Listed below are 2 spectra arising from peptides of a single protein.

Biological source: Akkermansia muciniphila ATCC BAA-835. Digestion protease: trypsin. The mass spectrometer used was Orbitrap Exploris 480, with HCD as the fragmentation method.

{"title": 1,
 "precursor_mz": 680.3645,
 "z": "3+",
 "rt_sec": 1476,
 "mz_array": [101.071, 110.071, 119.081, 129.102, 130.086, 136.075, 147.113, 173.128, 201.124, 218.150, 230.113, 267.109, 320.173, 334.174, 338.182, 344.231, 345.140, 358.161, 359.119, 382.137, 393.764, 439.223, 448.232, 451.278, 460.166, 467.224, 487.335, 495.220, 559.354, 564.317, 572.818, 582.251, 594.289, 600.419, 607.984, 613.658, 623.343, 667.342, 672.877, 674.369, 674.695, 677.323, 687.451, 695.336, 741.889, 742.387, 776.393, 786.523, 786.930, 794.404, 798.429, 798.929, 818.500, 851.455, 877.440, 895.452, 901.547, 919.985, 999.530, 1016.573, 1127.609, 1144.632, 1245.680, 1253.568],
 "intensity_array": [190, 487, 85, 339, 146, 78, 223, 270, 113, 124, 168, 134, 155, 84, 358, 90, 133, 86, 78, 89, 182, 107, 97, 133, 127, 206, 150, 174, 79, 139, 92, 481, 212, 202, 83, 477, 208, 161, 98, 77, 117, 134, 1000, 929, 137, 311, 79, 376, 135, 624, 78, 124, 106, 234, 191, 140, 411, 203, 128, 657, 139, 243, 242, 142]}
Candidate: SLHEDIVTQDDVSIRIAK, probability 0.99
Peak annotations:
y1	147.113
y2	218.150
y4	487.335
y5	600.419
y6	687.451
y6(2+)	344.231
y7	786.523
y7(2+)	393.764
y8	901.547
y8(2+)	451.278
y9	1016.573
y10	1144.632
y10(2+)	572.818
y11	1245.680
y11(2+)	623.343
y12(2+)	672.877
y14(2+)	786.930
y15(2+)	851.455
y16(2+)	919.985
y16(3+)	613.658
b2	201.124
b3	338.182
b4	467.224
b5	582.251
b6	695.336
b7	794.404
b8	895.452
b8(2+)	448.232
b11	1253.568
y1-H2O	129.102
y1-NH3	130.086
y10-NH3	1127.609
b3-H2O	320.173
b6-H2O	677.323
b7-H2O	776.393
b8-H2O	877.440
b8-H2O(2+)	439.223
a2	173.128
a6	667.342
int(TQ)	230.113
int(HE)	267.109
int(TQD)	345.140
int(EDI)	358.161
int(QDD)	359.119
int(HED)	382.137
int(TQDD)	460.166
int(LHED)	495.220
imm. Q	101.071
imm. H	110.071

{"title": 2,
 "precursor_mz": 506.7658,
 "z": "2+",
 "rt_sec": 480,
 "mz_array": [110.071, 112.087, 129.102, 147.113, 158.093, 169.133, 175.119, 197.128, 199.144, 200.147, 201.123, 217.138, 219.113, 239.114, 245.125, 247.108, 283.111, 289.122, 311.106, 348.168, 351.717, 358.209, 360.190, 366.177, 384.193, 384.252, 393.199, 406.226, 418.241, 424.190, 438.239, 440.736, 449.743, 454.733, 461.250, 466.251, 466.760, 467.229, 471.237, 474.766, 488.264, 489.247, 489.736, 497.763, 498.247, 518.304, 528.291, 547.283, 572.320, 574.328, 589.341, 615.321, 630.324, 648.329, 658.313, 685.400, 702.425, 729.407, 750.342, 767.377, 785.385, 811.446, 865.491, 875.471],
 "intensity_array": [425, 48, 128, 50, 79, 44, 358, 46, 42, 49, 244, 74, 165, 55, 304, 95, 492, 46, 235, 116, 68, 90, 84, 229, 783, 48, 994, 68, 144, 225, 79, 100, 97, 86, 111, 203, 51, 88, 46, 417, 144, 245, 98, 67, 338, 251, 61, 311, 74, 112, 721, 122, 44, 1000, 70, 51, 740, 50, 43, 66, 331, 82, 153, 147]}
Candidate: M[+15.9949]YLASQRK, probability 0.99
Peak annotations:
y1	147.113
y4	518.304
y5	589.341
y6	702.425
y6(2+)	351.717
y7	865.491
b2	311.106
b3	424.190
y1-H2O	129.102
y5-NH3	572.320
y6-NH3	685.400
b2-CH4SO	247.108
b3-CH4SO	360.190
a2	283.111
precursor-CH4SO(2+)	474.766
precursor-H2O(2+)	497.763
precursor-NH3(2+)	498.247
imm. R-NH3	112.087
Probable second peptide in the scan: DIHTETAAR (2+), giving y1 175.119, b3 366.177, y4 418.241, y5 547.283, y6 648.329, y7 785.385

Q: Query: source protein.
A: Transcriptional regulator, DeoR family (Amuc_0468, B2UNT6).

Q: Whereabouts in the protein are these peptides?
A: MYLASQRK (1-8), SLHEDIVTQDDVSIRIAK (64-81).

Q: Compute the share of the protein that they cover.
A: The protein has 249 residues and they cover 26 of them (10%).